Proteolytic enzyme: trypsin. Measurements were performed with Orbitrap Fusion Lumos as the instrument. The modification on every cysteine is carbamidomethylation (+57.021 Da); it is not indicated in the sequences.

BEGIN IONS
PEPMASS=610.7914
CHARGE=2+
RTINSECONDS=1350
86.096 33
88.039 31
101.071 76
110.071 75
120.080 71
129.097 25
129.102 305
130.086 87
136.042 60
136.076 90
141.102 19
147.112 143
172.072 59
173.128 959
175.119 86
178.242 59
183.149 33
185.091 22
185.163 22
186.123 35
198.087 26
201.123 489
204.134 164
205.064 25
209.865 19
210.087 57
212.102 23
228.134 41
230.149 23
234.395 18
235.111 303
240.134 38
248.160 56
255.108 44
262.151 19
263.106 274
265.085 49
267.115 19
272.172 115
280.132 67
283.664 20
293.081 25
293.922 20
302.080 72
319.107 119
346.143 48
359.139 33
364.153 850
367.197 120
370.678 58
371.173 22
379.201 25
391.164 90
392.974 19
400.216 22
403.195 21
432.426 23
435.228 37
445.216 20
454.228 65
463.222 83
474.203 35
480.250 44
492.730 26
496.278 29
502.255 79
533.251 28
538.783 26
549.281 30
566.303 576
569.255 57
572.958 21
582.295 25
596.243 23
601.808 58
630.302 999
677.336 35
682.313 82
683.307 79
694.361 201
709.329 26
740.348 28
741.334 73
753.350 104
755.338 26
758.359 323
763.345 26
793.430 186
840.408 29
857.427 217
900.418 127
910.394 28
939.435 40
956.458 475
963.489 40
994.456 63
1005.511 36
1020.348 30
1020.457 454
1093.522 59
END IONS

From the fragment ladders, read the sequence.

Taking the precursor at m/z 610.7914 with its charge of 2+, we get a neutral mass of 1219.568 Da.

y ions: C-terminus first, starting mass water plus a proton (19.018):
y1 175.119: +156.101 = R
y2 272.172: +97.053 = P
y4 533.251: +261.079 = perhaps C(+57.02) + T, or M(+15.99) + N (order unknown)
y5 630.302: +97.051 = P
y6 758.359: +128.057 = Q
y7 857.427: +99.068 = V
y8 1020.457: +163.030 = M(+31.99)
From: last y ion; to: whole peptide (MH+); difference: 200.12 = perhaps L/I + S, or T + V (order unknown)

b ions in order from the N-terminus, measured from a proton (1.007):
b2 201.123: +200.116 = perhaps L/I + S, or T + V (order unknown)
b3 364.153: +163.030 = M(+31.99)
b4 463.222: +99.069 = V

What the steps support is [200.116]M[Dioxidation]VQP[261.079]PR; they leave the rest open.

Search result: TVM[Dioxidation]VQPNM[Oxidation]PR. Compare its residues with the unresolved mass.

TV accounts for the 200.116 gap (calc. 200.116).
NM[Oxidation] accounts for the 261.079 gap (calc. 261.078).
Peptide mass: 1219.569 Da (calculated).

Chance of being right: 0.90
Fragment annotation: {"Q immonium": 101.071, "a2": 173.128, "y1": 175.119, "b2": 201.123, "internal PN": 212.102, "internal VQ": 228.134, "internal VM[Dioxidation]-CO": 235.111, "internal VM[Dioxidation]": 263.106, "y2": 272.172, "b3-H2O": 346.143, "internal PNM[Oxidation]": 359.139, "b3": 364.153, "y6-NH3^2+": 371.173, "internal M[Dioxidation]VQ": 391.164, "a4": 435.228, "b4-H2O": 445.216, "b4": 463.222, "y4": 533.251, "y5-CH4SO": 566.303, "y5": 630.302, "y6-CH4SO": 694.361, "y6-NH3": 741.334, "y6": 758.359, "y7-CH4SO": 793.430, "y7-NH3": 840.408, "y7": 857.427, "y8-CH4SO": 956.458, "y8": 1020.457}